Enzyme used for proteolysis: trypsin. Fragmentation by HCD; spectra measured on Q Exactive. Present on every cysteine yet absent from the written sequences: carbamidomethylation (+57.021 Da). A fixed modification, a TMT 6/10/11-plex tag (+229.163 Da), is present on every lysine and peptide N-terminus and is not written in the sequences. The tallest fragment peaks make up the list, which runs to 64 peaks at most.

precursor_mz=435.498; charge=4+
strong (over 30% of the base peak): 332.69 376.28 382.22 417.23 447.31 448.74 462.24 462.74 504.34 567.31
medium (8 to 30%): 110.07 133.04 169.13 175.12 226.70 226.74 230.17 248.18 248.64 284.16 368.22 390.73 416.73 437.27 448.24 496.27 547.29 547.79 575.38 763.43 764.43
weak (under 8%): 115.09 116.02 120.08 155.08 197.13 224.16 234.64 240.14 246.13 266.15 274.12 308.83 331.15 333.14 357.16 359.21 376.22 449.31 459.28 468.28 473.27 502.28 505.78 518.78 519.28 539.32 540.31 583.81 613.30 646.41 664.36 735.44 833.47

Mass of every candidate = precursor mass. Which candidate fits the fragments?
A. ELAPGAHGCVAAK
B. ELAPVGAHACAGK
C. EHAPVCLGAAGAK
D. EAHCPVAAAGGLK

Option C.

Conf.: 90%
What each peak is: 110.07: Imm-H, 133.04: Imm-C(cam), 169.13: int(PV-CO), 197.13: int(PV), 224.16: y2^2, 230.17: whole tag, 246.13: int(CL-CO), 248.64: b2^2, 274.12: int(CL), 284.16: b3^2, 331.15: int(CLG), 332.69: b4^2, 357.16: int(PVC), 359.21: b1, 376.28: y1, 382.22: b5^2, 447.31: y2, 462.24: b6^2, 468.28: a2, 496.27: b2, 504.34: y3, 518.78: b7^2, 519.28: b7^2 13C, 539.32: a3, 540.31: a3 13C, 547.29: b8^2, 567.31: b3, 575.38: y4, 646.41: y5, 664.36: b4, 735.44: a5, 763.43: b5